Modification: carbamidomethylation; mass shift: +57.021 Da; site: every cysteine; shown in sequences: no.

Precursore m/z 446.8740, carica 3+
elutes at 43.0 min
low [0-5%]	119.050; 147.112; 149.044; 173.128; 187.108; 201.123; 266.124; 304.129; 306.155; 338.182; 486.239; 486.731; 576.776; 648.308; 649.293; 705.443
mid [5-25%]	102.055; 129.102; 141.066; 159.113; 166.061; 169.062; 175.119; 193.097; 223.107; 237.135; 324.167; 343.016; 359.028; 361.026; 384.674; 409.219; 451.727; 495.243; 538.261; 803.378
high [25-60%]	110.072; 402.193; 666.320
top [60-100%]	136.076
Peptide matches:
  EGYSVHQEAYR - 99%
Modified residues: none; Molecular formula: C58H83N17O20; Error: +0.1 ppm; Share of listed intensity explained: 76%; Bonds covered: 9 of 10; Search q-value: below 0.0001; Observed mass: 1337.600 Da; Stretches of unproven order: E1-G2
Annotated peaks: 102.055 = a(1), 110.072 = H immonium, 136.076 = Y immonium, 159.113 = int. SV-CO, 169.062 = b(2)-H2O, 175.119 = y(1), 187.108 = int. SV, 237.135 = int. VH, 266.124 = int. HQ, 306.155 = int. SVH-H2O, 324.167 = int. SVH, 338.182 = y(2), 402.193 = y(6)++, 409.219 = y(3), 451.727 = y(7)++, 486.239 = y(8)-H2O++, 486.731 = y(8)-NH3++, 495.243 = y(8)++, 538.261 = y(4), 576.776 = y(9)++, 648.308 = y(5)-H2O, 649.293 = y(5)-NH3, 666.320 = y(5), 803.378 = y(6)

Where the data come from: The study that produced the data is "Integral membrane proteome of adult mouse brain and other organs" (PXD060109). The biological material was derived from Mus musculus. Conditions of this sample: genotype: wild type; material: spleen; extract: integral membrane fraction (carbonate-extracted); time: adult. Proteolysis was carried out with trypsin.